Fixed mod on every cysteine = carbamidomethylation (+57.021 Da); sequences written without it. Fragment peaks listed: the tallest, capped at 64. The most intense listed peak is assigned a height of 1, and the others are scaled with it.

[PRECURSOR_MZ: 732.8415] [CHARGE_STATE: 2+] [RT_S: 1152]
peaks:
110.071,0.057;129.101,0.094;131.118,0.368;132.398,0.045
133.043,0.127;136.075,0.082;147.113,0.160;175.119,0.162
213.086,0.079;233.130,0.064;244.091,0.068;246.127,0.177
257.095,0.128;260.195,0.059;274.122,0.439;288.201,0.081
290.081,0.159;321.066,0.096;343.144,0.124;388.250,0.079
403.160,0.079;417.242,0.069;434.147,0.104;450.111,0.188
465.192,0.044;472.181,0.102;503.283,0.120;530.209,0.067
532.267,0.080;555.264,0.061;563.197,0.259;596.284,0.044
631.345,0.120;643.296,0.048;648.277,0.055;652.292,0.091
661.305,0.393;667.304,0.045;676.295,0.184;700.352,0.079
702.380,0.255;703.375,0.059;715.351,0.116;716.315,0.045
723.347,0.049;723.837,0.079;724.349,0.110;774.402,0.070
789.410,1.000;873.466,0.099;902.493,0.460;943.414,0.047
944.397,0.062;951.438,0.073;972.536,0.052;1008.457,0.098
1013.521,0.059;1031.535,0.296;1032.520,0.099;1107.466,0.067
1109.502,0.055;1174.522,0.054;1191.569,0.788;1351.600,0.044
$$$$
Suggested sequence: LCCEISAQDQIK - high, 99%
Formula: C59H101N17O22S2 | Precursor mass error: -4.4 ppm | Explained intensity: 62% | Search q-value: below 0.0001 | Observed mass: 1463.668 Da | Order taken from the database: none
Explained peaks: 147.113 (y(1)+); 260.195 (y(2)+); 388.250 (y(3)+); 503.283 (y(4)+); 631.345 (y(5)+); 702.380 (y(6)+); 789.410 (y(7)+); 902.493 (y(8)+); 1031.535 (y(9)+); 1191.569 (y(10)+); 596.284 (y(10)++); 1351.600 (y(11)+); 676.295 (y(11)++); 274.122 (b(2)+); 434.147 (b(3)+); 563.197 (b(4)+); 129.101 (y(1)-H2O+); 1013.521 (y(9)-H2O+); 667.304 (y(11)-H2O++); 944.397 (b(8)-H2O+); 246.127 (a(2)+); 723.837 (p-H2O++); 244.091 (internal-QD); 290.081 (internal-CE); 321.066 (internal-CC); 450.111 (internal-CCE); 133.043 (imm(C(cam)))

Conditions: This sample is of Scophthalmus maximus origin. Experimental condition: material: liver lipid droplets; time: 48 hours post-injection; treatment: PBS injection (control). The digesting enzyme was trypsin. Fragment spectra were generated by HCD and measured on Q Exactive HF.